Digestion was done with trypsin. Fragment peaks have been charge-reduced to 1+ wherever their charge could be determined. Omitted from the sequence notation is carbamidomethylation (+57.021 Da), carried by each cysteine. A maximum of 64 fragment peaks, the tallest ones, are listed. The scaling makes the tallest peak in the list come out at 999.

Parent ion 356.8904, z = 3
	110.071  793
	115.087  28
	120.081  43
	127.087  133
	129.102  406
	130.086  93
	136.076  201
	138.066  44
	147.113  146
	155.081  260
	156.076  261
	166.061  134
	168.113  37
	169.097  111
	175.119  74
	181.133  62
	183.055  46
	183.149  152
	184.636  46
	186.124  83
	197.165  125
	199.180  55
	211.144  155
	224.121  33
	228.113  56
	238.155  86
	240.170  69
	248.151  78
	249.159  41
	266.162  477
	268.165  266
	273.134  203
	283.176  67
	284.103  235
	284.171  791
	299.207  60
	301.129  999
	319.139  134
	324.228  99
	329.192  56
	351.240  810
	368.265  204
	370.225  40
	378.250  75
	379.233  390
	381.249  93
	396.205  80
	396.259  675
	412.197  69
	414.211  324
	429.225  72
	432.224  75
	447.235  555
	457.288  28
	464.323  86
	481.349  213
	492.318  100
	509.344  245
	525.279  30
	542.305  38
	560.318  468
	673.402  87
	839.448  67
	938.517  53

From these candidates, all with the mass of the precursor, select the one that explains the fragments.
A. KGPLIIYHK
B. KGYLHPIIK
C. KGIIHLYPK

Select A (KGPLIIYHK).

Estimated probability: 99%
Interpreted peaks:
- internal YH, 301.13
- immonium H, 110.07
- y2, 284.17
- b4, 396.26
- y3, 447.24
- y2-18, 266.16
- y4, 560.32
- y1-18, 129.10
- b4-17, 379.23
- internal IYH, 414.21
- internal GPL, 268.17
- internal GP, 155.08
- b5, 509.34
- a5, 481.35
- a4, 368.27
- internal YH-28, 273.13
- immonium Y, 136.08
- internal PL, 211.14
- internal PL-28, 183.15
- y1, 147.11
- internal GP-28, 127.09
- b2-17, 169.10
- b5-17, 492.32
- internal PLI, 324.23
- y1-17, 130.09
- internal GPLI, 381.25
- y5, 673.40
- b2, 186.12
- b4-18, 378.25
- y3-18, 429.23
- b3, 283.18
- y4-18, 542.31
- b2-18, 168.11
- y3^2, 224.12